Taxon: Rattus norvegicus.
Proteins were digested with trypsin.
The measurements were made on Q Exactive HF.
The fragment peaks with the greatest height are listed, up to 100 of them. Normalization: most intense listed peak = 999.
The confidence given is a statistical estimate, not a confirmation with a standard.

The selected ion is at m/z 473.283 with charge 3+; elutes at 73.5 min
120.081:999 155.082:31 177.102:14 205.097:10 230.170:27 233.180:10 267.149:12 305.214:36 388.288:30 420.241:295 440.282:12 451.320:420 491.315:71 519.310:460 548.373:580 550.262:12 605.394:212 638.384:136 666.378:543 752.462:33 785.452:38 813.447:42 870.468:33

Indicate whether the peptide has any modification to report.
Yes (a TMTpro tag on the N-terminus and a TMTpro tag on K7).

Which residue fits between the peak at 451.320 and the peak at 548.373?
Here the gap is 97.053, a match for proline (P) with its residue mass of 97.053.

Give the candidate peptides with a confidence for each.
1) [+304.2071]-DVFFGPK[+304.2071] [99%]

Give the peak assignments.
imm(F) 120.081
internal GP 155.082
internal FG-CO 177.102
internal FG 205.097
cleaved tag 305.214
b1 420.241
y1 451.320
a2 491.315
b2 519.310
y2 548.373
y3 605.394
a3 638.384
b3 666.378
y4 752.462
a4 785.452
b4 813.447
b5 870.468

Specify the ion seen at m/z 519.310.
The signal at m/z 519.310 is annotated b2: the first 2 residues (DV), charge 1+.

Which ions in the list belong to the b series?
b1, b2, b3, b4 and b5.

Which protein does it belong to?
Scrapie-responsive protein 1 (Scrg1, Q9Z0K6), residues 82 to 88.

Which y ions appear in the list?
y1, y2, y3 and y4.